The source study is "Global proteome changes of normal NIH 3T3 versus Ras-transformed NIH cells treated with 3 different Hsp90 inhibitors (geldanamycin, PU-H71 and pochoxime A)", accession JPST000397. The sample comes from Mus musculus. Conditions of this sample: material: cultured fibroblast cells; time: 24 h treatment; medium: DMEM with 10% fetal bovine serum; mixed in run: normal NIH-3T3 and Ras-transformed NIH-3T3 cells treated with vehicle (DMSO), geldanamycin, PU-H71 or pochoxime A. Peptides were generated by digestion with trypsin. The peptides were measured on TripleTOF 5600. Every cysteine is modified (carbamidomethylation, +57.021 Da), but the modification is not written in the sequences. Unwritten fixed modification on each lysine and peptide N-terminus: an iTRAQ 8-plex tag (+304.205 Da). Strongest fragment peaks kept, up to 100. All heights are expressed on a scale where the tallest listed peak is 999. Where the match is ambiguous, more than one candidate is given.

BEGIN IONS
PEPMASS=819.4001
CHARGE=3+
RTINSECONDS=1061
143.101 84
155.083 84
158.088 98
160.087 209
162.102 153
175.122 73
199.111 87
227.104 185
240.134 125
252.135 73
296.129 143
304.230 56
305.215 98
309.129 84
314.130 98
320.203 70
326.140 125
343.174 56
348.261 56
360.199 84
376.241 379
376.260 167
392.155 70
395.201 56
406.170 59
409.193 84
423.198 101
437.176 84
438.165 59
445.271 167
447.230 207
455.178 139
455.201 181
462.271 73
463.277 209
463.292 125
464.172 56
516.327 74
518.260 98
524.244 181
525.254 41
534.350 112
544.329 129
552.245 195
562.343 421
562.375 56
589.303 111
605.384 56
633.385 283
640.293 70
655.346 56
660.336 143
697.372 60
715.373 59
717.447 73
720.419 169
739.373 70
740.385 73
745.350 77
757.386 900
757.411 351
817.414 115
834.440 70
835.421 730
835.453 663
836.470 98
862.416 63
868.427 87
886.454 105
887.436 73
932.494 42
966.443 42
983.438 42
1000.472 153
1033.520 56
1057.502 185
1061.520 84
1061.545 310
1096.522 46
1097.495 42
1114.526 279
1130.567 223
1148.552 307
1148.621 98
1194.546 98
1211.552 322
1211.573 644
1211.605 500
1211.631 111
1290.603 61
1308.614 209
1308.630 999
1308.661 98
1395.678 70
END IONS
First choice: ASVASDPESPPGGNEPAAASGQR
Chance of being right: 99%
Also possible: n/a
Calculated mass: 2455.1882 Da | Explained intensity: 54% | Cleavages seen: 20 of 22 | From protein: mRNA cap guanine-N(7) methyltransferase (Rnmt, Q9D0L8) | Residues: 7-29 | Taxon: Mus musculus | Measured neutral mass: 2455.178 Da
Assigned peaks: [(175.12, "y1 +R"), (360.20, "y3 +GQ"), (447.23, "y4 +S"), (518.26, "y5 +A"), (589.30, "y6 +A"), (660.34, "y7 +A"), (757.39, "y8 +P"), (886.45, "y9 +E"), (1000.47, "y10 +N"), (1057.50, "y11 +G"), (1114.53, "y12 +G"), (1211.57, "y13 +P"), (1308.63, "y14 +P"), (1395.68, "y15 +S"), (463.28, "b2 +AS"), (562.34, "b3 +V"), (633.39, "b4 +A"), (720.42, "b5 +S"), (835.45, "b6 +D"), (932.49, "b7 +P"), (1061.55, "b8 +E"), (1148.55, "b9 +S"), (343.17, "y3-NH3"), (739.37, "y8-H2O"), (868.43, "y9-H2O"), (983.44, "y10-NH3"), (1096.52, "y12-H2O"), (1097.50, "y12-NH3"), (1194.55, "y13-NH3"), (1290.60, "y14-H2O"), (445.27, "b2-H2O"), (544.33, "b3-H2O"), (1130.57, "b9-H2O"), (348.26, "a1"), (534.35, "a3"), (227.10, "PE internal"), (240.13, "PAA internal"), (252.14, "PPG internal"), (423.20, "PPGGN internal")]